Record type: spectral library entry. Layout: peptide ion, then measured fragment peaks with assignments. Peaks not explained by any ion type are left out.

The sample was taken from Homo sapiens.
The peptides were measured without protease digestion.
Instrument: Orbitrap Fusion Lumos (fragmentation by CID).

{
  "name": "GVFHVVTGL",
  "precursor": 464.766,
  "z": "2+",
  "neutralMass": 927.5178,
  "mz": [159.0765, 189.1234, 272.1606, 290.1708, 389.2405, 390.2142, 399.2191, 441.2233, 540.2934, 639.3615, 722.3977, 740.4094, 754.4232, 772.4363, 779.4203, 797.4310],
  "intensity": [59, 200, 27, 464, 18, 39, 44, 26, 71, 999, 52, 559, 18, 103, 45, 230],
  "assignment": ["int TG", "y2", "y3-H2O", "y3", "y4", "b8-H2O^2+", "b8^2+", "b4", "b5", "b6", "b7-H2O", "b7", "y7-H2O", "y7", "b8-H2O", "b8"]
}
Reliability: 0.99

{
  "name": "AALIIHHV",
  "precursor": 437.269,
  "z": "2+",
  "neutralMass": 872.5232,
  "mz": [255.1453, 256.1655, 341.2542, 366.2315, 369.2485, 392.2035, 505.2879, 618.3740, 731.4558],
  "intensity": [137, 165, 327, 946, 164, 359, 999, 613, 152],
  "assignment": ["y2", "b3", "a4", "y6^2+", "b4", "y3", "y4", "y5", "y6"]
}
Reliability: 0.99

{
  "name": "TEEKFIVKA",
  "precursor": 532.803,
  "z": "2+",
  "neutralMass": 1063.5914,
  "mz": [201.1231, 203.1029, 218.1498, 228.1703, 231.0975, 240.1338, 258.1444, 317.2179, 342.1303, 360.1405, 408.7525, 417.7577, 430.3022, 473.2737, 488.2303, 488.2777, 488.3222, 577.3705, 617.2946, 635.3040, 705.4664, 748.3869, 816.4999, 829.4451, 834.5087, 847.4566],
  "intensity": [14, 110, 166, 89, 194, 51, 39, 98, 18, 66, 202, 198, 54, 77, 107, 57, 39, 178, 21, 72, 150, 253, 56, 80, 357, 999],
  "assignment": ["y2-NH3", "a2", "y2", "int VK", "b2", "int EK-H2O", "int EK", "y3", "b3-H2O", "b3", "y7-H2O^2+", "y7^2+", "y4", "y8-H2O^2+", "b4", "b8^2+", "int KFIV", "y5", "b5-H2O", "b5", "y6", "b6", "y7-H2O", "b7-H2O", "y7", "b7"]
}
Reliability: 0.99